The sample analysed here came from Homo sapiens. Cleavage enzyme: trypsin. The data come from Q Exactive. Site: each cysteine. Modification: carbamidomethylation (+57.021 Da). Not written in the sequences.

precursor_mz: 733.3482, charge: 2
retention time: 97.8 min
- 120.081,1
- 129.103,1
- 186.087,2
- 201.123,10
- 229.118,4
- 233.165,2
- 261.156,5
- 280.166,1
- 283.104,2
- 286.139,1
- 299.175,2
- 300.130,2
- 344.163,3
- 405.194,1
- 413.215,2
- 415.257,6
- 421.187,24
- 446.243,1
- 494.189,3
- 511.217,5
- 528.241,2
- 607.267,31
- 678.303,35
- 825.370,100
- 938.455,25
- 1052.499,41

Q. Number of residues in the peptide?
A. 13 residues long.

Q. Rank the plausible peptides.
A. DLGQNIFAWCGGK
Assignment confidence: 99%

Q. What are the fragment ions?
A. imm. F (120.081); y1-H2O (129.103); int. GQ (186.087); a2 (201.123); b2 (229.118); y3 (261.156); b3 (286.139); int. GQN (300.130); int. FAW (405.194); int. LGQN (413.215); y4 (421.187); int. NIFA (446.243); b5-NH3 (511.217); b5 (528.241); y5 (607.267); y6 (678.303); y7 (825.370); y8 (938.455); y9 (1052.499)

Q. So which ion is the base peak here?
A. The peak at m/z 825.370 comes from y7, that is, the last 7 residues (FAWCGGK), charge 1+.